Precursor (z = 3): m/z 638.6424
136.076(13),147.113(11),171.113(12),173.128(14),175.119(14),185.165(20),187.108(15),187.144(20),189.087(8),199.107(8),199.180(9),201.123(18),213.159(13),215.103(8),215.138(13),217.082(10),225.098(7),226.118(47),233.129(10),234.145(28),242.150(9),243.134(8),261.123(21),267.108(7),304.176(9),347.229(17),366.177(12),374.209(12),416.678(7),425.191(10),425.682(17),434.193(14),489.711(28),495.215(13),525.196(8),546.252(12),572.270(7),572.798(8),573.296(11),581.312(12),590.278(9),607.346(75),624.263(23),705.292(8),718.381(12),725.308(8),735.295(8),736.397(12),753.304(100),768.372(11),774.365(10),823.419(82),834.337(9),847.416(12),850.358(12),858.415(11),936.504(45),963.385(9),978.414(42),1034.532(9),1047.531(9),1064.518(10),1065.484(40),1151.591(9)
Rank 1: LDHEEEPQLSEPYLSK
Estimated confidence: 0.99
Lower-ranked matches: none
PTMs: none | Chemical formula: C84H128N20O31 | Theoretical neutral mass: 1912.9054 Da | Share of listed intensity explained: 69% | Precursor neutral mass: 1912.905 Da
Interpreted peaks:
mz,ion
753.304,b6
823.419,y7
607.346,y5
226.118,internal PQ
936.504,y8
978.414,b8
489.711,b8(2+)
234.145,y2
624.263,b5
261.123,internal PY
201.123,a2
425.682,b7(2+)
347.229,y3
136.076,imm Y
495.215,b4
546.252,b9(2+)
850.358,b7
374.209,internal PYL
718.381,y6-H2O
366.177,b3
581.312,y10(2+)
147.113,y1
573.296,y10-NH3(2+) iso1
233.129,internal PY-CO
217.082,internal SE
304.176,y5(2+)
1047.531,y9-NH3
242.150,internal QL
525.196,internal HEEE
189.087,internal SE-CO
572.798,y10-NH3(2+)
735.295,b6-H2O
725.308,a6
267.108,internal HE
416.678,b7-H2O(2+)

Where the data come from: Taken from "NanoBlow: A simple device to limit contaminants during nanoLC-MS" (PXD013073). Derived from Mus musculus. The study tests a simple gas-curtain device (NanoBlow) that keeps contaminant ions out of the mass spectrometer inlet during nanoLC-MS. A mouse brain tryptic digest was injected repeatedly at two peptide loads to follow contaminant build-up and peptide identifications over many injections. Recorded for this sample: material: brain tryptic digest; dose: 100 ng peptide injected. For digestion, trypsin was used. Which instrument and fragmentation? Q Exactive and HCD.